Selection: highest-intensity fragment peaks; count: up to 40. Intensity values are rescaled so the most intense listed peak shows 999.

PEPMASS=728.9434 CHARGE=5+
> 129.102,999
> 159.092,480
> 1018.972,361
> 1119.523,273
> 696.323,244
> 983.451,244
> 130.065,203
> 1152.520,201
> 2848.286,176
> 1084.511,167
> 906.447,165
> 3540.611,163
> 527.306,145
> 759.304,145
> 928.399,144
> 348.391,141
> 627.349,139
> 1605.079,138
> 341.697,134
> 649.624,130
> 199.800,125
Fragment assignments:
y6+	696.323
y8+ +PI	906.447
y10+ +DM	1152.520
y16++	983.451
y17++ +A	1018.972
b6+	627.349
y1-H2O+	129.102
immonium W	159.092
Potential peptides:
1. KVPTSNTEGGWSC[+57.0215]SLAEYIRHN[+0.9840]DMPIYEAADK (0.35)

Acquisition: Proteins were subjected to digestion with trypsin. Note that the data were acquired on Orbitrap Exploris 480 with HCD fragmentation.